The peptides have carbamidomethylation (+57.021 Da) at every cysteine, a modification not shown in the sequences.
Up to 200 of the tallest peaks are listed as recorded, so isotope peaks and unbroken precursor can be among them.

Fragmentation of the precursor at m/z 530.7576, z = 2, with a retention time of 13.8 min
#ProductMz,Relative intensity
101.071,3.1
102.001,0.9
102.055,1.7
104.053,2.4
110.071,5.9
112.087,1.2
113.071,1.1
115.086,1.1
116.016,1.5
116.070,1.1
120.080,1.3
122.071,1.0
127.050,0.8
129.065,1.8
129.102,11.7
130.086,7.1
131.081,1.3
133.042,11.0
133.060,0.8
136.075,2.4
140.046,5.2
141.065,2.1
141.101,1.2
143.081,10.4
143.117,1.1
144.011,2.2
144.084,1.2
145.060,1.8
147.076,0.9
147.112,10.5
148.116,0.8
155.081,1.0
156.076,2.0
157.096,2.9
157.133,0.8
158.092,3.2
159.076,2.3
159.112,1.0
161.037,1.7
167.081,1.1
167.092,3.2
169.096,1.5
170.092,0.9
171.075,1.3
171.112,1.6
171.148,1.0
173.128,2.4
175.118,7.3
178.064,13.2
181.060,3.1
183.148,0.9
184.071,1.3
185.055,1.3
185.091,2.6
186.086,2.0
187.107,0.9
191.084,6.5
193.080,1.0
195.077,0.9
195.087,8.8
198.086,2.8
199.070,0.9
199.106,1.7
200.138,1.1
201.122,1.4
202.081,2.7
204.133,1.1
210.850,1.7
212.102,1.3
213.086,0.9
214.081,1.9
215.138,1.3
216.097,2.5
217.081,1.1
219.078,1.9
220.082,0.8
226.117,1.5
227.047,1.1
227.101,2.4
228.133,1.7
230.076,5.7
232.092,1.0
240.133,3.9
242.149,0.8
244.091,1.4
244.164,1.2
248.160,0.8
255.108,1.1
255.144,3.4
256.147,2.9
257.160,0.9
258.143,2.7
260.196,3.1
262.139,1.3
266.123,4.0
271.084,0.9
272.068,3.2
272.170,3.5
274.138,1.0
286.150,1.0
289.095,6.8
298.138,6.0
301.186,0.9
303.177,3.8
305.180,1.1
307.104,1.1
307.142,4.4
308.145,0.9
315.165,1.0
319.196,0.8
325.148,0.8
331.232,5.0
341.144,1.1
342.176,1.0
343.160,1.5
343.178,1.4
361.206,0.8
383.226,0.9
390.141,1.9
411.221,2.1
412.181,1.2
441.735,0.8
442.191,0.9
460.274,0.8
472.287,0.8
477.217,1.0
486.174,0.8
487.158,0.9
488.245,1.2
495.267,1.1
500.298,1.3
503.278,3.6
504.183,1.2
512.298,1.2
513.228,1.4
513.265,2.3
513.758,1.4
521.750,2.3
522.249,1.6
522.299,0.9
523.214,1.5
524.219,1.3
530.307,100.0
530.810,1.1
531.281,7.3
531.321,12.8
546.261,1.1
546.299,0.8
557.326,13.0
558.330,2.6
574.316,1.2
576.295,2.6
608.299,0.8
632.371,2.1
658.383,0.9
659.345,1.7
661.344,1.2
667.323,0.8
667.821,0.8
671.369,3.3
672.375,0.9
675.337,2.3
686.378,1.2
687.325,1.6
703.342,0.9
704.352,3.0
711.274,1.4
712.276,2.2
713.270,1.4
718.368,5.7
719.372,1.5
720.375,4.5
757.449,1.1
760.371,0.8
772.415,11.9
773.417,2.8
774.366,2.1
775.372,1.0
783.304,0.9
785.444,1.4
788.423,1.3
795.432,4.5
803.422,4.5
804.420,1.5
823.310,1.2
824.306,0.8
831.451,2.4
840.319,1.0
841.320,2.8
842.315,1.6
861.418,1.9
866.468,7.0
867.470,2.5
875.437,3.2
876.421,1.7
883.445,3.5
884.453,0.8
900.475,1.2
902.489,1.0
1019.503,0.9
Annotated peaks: 147.112 -> y1 +K, 260.196 -> y2 +L, 331.232 -> y3 +A, 460.274 -> y4 +E, 557.326 -> y5 +P, 671.369 -> y6 +N, 772.415 -> y7 +T, 900.475 -> y8 +Q, 289.095 -> b2 +CQ, 390.141 -> b3 +T, 504.183 -> b4 +N, 129.102 -> y1-H2O, 130.086 -> y1-NH3, 883.445 -> y8-NH3, 441.735 -> y8-H2O²⁺, 271.084 -> b2-H2O, 272.068 -> b2-NH3, 486.174 -> b4-H2O, 487.158 -> b4-NH3, 783.304 -> b7-H2O, 133.042 -> a1, 521.750 -> prec-H2O²⁺, 298.138 -> internal PEA, 341.144 -> internal NPE, 411.221 -> internal PEAL, 412.181 -> internal NPEA, 442.191 -> internal TNPE, 101.071 -> imm. Q, 102.055 -> imm. E, 148.116 -> y1 M+1, 522.249 -> prec-H2O²⁺ M+1, 558.330 -> y5 M+1, 672.375 -> y6 M+1, 773.417 -> y7 M+1, 884.453 -> y8-NH3 M+1
Sequences that fit:
#1 CQTNPEALK, 99%
Monoisotopic mass: 1059.5019 Da; Matched intensity: 22%; Backbone bonds with an ion: 8 of 8; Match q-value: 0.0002; Neutral mass: 1059.501 Da; Residues the ladder does not order: none

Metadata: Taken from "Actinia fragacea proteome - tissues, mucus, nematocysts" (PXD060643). Source species: Actinia fragacea. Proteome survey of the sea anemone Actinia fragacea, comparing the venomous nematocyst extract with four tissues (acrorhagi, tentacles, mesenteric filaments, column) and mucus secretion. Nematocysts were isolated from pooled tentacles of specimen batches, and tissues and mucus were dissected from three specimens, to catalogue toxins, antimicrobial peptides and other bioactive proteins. SDT lysis with sonication (tissues homogenised), FASP with trypsin digestion, C18 desalting; nano-LC-MS/MS on PepMap C18 column, Q Exactive HF, positive mode, data-dependent top-15 acquisition. Experimental condition: extract: SDT buffer protein extract, trypsin digest. Enzyme used for proteolysis: trypsin. The experiment used Q Exactive HF as its mass spectrometer.